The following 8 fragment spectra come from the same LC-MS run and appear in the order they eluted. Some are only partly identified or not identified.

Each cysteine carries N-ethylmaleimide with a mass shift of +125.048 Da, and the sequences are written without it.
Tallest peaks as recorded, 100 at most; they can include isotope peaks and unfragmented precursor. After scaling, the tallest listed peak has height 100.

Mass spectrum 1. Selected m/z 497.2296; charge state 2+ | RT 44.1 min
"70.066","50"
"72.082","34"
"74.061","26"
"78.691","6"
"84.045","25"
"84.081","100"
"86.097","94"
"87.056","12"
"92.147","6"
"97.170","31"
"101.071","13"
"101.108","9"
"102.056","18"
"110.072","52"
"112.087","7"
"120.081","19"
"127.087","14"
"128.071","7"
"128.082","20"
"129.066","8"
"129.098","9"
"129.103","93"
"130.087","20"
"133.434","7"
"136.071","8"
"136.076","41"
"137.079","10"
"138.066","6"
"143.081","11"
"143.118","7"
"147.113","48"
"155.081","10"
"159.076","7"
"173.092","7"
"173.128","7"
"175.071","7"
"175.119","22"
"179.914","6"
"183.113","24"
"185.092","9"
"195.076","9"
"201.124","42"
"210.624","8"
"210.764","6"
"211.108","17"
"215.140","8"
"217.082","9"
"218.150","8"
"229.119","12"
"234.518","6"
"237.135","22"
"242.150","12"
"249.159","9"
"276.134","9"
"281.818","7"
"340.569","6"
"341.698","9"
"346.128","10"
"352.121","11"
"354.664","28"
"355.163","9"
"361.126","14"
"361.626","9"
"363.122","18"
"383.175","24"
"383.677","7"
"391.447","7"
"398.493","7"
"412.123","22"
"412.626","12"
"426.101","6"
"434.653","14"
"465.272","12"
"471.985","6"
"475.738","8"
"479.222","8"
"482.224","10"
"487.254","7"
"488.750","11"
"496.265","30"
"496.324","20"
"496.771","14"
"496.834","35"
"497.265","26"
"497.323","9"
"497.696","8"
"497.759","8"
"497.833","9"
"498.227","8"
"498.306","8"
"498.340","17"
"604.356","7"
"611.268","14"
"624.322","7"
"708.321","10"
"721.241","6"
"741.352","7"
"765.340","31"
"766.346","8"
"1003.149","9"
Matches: {"EVGPEDGYK": "fairly high, 85%"}
Formula: C43H64N10O17 | Order not fixed by the main ion series: E1-V2, D6-Y8
Identified fragments:
y1 147.113
y4 482.224
y5 611.268
y6 708.321
y6 2+ 354.664
y7 765.340
y7 2+ 383.175
b2 229.119
y1-H2O 129.103
y1-NH3 130.087
b2-H2O 211.108
a1 102.056
a2 201.124
immonium P 70.066
immonium V 72.082
immonium E-H2O 84.045
immonium K-NH3 84.081
immonium K 101.108
immonium Y 136.076
immonium Y isotope 137.079
y6 2+ isotope 355.163
y7 2+ isotope 383.677
y7 isotope 766.346

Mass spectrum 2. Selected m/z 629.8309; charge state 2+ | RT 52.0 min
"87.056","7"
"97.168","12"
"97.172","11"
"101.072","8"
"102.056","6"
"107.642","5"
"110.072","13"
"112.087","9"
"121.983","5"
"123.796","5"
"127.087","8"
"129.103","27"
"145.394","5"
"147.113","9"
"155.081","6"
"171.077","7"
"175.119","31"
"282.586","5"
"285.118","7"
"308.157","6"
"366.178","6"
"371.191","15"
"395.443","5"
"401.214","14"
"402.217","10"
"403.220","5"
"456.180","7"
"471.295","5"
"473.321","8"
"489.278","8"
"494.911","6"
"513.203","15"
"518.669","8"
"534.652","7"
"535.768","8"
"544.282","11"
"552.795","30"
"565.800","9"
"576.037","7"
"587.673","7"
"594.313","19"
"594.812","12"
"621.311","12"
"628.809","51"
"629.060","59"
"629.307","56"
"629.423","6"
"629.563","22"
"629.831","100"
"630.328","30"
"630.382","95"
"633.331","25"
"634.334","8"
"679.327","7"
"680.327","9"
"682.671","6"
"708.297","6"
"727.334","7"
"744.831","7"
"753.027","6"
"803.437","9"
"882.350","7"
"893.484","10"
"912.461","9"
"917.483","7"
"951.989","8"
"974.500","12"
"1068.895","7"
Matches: none found

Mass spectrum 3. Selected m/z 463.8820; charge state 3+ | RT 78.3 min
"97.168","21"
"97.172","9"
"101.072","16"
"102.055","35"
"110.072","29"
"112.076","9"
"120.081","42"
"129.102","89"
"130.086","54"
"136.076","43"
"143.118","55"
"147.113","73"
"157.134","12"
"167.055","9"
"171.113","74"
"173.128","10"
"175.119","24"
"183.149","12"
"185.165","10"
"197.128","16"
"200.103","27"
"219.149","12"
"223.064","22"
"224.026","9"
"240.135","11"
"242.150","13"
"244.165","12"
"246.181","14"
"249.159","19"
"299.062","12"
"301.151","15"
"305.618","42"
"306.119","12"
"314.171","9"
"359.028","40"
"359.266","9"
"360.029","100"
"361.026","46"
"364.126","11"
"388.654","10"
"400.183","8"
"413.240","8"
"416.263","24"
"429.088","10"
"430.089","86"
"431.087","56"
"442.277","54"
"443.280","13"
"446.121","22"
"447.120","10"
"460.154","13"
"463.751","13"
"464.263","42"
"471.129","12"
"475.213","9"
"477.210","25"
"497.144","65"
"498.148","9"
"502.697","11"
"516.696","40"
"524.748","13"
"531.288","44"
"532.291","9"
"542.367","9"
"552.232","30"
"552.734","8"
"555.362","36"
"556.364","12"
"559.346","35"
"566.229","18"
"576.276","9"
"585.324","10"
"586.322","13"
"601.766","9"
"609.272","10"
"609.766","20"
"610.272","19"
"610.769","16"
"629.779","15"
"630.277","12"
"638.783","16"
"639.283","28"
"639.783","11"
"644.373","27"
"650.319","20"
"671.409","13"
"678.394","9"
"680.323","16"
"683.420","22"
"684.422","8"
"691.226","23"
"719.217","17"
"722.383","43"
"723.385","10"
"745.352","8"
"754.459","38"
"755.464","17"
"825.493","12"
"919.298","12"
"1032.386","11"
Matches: none found

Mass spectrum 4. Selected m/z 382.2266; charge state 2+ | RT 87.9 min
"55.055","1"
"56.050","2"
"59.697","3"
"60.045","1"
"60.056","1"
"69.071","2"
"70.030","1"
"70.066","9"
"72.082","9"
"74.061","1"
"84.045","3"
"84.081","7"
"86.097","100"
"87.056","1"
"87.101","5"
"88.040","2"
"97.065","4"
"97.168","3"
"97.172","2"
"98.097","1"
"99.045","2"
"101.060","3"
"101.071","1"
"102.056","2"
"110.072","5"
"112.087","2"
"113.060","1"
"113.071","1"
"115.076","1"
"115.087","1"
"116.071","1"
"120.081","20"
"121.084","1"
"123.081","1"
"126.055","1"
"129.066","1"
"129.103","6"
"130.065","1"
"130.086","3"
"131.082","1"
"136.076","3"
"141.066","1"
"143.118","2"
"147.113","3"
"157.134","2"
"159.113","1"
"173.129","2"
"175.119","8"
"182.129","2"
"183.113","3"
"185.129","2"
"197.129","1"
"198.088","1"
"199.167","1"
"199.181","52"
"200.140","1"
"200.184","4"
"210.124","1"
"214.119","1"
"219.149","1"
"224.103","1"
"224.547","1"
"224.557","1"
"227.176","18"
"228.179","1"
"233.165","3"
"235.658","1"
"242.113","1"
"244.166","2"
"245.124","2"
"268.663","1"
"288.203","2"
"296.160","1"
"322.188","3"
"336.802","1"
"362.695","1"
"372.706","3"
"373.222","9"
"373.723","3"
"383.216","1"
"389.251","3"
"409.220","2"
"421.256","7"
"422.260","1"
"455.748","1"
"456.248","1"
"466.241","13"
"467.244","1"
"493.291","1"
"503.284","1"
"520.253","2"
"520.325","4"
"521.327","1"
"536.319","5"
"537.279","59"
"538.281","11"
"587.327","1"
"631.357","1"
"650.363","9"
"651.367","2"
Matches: {"LLAGFSR": "medium, 80%"}
Identified fragments:
y1 175.119
y3 409.220
y4 466.241
y5 537.279
y6 650.363
b2 227.176
y2-NH3 245.124
y5-NH3 520.253
a2 199.181
precursor-H2O 2+ 373.222
int. AG-CO 101.071
int. AG 129.066
int. LA-CO 157.134
int. LA 185.129
immonium S 60.045
immonium L/I 86.097
immonium R-NH3 112.087
immonium F 120.081
immonium L/I isotope 87.101
immonium F isotope 121.084
a2 isotope 200.184
b2 isotope 228.179
precursor-H2O 2+ isotope 373.723
y4 isotope 467.244
y5 isotope 538.281
y6 isotope 651.367

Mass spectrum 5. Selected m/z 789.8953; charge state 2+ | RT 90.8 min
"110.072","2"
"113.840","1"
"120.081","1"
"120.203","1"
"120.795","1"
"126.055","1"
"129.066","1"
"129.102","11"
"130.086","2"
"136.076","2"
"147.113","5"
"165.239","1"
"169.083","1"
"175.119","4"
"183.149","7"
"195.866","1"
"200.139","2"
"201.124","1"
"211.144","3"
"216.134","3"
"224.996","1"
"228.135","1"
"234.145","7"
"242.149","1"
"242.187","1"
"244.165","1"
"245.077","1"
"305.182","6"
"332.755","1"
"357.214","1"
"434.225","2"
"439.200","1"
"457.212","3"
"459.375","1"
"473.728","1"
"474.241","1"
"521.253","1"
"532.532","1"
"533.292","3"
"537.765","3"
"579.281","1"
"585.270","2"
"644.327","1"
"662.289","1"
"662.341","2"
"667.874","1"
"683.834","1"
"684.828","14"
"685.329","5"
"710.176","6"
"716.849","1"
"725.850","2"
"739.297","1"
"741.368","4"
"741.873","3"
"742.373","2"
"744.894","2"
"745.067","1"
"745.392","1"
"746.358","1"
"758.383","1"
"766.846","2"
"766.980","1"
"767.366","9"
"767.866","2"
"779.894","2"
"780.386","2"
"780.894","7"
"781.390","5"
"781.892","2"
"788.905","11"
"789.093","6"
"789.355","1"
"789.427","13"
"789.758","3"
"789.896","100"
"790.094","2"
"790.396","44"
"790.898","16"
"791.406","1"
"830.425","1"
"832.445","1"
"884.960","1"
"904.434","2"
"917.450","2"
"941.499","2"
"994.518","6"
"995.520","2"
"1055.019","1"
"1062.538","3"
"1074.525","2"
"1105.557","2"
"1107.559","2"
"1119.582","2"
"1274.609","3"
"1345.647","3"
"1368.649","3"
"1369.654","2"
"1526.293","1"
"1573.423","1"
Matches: unassigned

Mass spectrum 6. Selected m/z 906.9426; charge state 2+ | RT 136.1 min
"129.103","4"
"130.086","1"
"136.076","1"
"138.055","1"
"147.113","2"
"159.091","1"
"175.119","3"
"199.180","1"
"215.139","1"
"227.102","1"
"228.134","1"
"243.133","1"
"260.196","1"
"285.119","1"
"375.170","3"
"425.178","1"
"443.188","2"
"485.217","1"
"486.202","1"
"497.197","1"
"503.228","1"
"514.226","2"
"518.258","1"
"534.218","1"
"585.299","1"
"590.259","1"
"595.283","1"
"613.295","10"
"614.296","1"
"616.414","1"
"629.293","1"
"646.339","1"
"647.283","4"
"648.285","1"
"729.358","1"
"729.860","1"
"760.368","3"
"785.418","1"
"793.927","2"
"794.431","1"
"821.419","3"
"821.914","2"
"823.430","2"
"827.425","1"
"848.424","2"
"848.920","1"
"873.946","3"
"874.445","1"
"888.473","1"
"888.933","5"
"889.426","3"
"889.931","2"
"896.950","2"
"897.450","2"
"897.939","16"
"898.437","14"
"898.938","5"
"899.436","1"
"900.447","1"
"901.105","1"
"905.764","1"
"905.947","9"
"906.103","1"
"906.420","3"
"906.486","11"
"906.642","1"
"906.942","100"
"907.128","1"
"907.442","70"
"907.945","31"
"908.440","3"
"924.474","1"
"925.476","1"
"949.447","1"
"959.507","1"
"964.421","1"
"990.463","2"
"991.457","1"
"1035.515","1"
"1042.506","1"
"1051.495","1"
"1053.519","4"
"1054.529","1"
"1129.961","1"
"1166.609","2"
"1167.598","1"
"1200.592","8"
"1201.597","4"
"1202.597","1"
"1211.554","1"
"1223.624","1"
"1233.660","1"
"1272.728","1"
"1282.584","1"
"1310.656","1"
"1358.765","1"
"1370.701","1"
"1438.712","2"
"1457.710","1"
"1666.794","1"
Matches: {"INQM(ox)SVSGDIFVGNTSK": "low, 40%"}
Identified fragments:
y1 147.113
y12 1223.624
y13 1310.656
y14 1457.710
y14 2+ 729.358
b2 228.134
b4 503.228
b5 590.259
b16 1666.794
y1-H2O 129.103
y1-NH3 130.086
b4-H2O 485.217
b4-NH3 486.202
precursor-H2O 2+ 897.939
precursor 2+ 906.942
y14 2+ isotope 729.860
precursor-H2O 2+ isotope 898.437
precursor-H2O 2+ 2nd isotope 898.938
precursor-H2O 2+ 3rd isotope 899.436
precursor 2+ isotope 907.442
precursor 2+ 2nd isotope 907.945
precursor 2+ 3rd isotope 908.440

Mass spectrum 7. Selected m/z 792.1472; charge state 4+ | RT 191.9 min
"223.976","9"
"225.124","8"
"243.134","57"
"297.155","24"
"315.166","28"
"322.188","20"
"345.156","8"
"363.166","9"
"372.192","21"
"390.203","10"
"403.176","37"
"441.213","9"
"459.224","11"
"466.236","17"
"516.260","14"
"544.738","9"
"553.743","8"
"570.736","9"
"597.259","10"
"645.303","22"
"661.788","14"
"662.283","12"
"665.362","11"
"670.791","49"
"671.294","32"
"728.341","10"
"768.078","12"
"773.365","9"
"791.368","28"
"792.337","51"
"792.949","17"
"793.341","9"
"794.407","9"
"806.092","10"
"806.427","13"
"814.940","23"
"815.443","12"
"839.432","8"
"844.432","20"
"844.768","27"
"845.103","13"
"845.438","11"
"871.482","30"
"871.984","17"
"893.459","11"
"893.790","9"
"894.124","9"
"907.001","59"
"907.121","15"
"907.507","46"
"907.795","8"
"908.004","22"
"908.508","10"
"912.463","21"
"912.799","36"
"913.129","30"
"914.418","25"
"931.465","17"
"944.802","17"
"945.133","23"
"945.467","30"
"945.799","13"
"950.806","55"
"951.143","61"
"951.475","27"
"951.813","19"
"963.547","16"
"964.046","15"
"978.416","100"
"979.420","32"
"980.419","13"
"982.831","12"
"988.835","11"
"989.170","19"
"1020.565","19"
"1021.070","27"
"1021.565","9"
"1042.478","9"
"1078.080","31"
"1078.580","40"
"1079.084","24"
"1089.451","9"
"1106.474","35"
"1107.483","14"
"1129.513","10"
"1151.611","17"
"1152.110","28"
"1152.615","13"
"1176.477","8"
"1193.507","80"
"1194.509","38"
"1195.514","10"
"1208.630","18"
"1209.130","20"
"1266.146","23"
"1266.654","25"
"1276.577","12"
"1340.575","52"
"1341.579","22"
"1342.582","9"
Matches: unassigned
Part of the spectrum fits: EIFSQWM(ox)EICR, 2+, precursor 791.86. Ions: b2 243.134, b3 390.203, y2 403.176, y3 516.260, y4 645.303, b6 791.368, y5 792.337, y6 978.416, y7 1106.474, y8 1193.507, y9 1340.575

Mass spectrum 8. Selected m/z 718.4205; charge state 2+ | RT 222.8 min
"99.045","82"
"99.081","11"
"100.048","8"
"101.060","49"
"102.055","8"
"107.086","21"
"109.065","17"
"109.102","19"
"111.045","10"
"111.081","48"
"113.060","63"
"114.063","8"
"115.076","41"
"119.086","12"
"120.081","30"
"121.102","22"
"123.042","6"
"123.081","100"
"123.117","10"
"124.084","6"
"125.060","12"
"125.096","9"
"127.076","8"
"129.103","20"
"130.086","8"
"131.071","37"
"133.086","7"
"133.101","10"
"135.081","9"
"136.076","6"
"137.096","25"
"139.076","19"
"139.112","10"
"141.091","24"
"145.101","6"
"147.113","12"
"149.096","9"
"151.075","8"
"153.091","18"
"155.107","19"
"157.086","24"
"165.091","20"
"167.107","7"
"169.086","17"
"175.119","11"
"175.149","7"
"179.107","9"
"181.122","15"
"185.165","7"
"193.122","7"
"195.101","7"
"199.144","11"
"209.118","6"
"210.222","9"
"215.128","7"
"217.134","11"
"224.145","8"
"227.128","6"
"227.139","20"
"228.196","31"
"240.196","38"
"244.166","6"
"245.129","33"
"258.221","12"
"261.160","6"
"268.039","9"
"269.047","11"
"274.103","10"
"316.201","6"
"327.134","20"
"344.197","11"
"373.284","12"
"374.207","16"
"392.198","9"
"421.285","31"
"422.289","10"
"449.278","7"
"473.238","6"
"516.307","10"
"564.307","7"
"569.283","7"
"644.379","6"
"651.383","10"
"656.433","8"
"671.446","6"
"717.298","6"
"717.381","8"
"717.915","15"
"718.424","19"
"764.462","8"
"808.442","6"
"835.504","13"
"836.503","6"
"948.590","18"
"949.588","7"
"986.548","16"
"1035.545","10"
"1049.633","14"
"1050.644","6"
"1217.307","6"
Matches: unknown

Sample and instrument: The analysed material came from Drosophila melanogaster. Protease used: trypsin. The instrument in this experiment was Q Exactive Plus; ions were fragmented by HCD.